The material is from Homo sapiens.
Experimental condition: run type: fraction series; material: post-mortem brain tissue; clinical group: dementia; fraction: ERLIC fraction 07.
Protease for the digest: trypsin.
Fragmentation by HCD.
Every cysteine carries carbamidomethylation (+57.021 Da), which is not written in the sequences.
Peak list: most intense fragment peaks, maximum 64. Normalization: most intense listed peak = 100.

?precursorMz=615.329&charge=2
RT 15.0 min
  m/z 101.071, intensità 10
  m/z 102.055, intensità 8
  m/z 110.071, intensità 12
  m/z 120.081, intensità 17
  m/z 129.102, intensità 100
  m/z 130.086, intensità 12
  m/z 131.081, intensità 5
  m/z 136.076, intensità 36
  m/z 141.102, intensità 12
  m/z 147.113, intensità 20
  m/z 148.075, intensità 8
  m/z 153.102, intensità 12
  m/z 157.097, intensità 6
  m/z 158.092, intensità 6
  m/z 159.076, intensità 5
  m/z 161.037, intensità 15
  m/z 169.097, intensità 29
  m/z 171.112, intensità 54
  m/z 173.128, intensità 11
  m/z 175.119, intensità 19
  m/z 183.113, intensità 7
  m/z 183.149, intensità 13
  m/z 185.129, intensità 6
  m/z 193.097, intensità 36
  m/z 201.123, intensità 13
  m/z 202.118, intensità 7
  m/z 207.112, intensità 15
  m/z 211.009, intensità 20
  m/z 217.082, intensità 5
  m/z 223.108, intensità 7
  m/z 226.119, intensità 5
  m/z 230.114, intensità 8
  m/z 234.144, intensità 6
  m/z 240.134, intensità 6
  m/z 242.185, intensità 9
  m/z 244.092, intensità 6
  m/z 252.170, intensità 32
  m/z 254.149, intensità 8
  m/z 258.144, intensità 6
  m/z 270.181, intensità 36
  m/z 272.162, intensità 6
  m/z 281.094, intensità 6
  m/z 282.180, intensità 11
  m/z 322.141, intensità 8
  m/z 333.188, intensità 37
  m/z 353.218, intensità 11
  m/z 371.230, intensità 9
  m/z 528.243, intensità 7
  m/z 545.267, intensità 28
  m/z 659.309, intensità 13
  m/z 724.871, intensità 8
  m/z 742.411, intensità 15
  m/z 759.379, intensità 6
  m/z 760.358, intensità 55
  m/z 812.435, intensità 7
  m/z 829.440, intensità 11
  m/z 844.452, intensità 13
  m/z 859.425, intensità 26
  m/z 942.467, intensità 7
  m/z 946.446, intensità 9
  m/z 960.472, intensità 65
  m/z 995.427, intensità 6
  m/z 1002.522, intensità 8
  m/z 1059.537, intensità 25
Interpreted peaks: y(9) at 960.472, y(7) at 760.358, b(1) at 171.112, y(3) at 333.188, b(2) at 270.181, b(2)-H2O at 252.170, y(5) at 545.267, y(8) at 859.425, y(10) at 1059.537, y(1) at 175.119, internal-VT at 201.123, y(6) at 659.309, b(3)-H2O at 353.218, internal-VT-CO at 173.128, b(3) at 371.230, a(2) at 242.185, y(9)-H2O at 942.467, internal-VT-H2O at 183.113, y(5)-NH3 at 528.243, y(1)-NH3 at 158.092, internal-TG at 159.076, internal-DT at 217.082, internal-TG-CO at 131.081
Leading candidate: [Acetyl]-KVTVTNPDTGR (confidence 99%)
Elemental formula: C51H88N16O19
Calculated mass: 1228.6412 Da
Protein's organism: Homo sapiens